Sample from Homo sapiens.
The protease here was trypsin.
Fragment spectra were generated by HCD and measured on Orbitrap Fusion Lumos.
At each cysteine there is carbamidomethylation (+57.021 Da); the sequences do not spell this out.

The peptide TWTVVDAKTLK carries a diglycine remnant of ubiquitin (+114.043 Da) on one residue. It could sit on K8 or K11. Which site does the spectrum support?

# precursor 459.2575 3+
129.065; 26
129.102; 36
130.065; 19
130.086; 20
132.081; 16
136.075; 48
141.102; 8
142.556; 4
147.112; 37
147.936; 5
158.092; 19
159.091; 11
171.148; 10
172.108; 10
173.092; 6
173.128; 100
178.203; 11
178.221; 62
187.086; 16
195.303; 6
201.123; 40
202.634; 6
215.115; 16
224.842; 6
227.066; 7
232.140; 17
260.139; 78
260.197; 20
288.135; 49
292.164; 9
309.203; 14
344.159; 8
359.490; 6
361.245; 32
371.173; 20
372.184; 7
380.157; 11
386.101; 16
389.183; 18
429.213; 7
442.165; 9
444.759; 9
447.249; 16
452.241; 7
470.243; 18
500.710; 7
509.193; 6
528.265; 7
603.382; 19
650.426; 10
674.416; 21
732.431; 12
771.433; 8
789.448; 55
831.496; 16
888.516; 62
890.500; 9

A fit to y1 at 147.112, y2 at 260.197 and y3 at 361.245 is obtained with K8 and not with K11. Result: site K8, TWTVVDAK[GG]TLK.

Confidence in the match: high, 99%
What each peak is: 173.128 int TV-CO, 260.139 a2, 888.516 y7, 789.448 y6, 288.135 b2, 201.123 int TV, 147.112 y1, 129.102 y1-H2O, 361.245 y3, 674.416 y5, 371.173 b3-H2O, 260.197 y2, 130.086 y1-NH3, 603.382 y4, 470.243 b4-H2O, 389.183 b3, 159.091 W immonium, 444.759 y7^2, 771.433 y6-H2O, 429.213 int DAK[GG]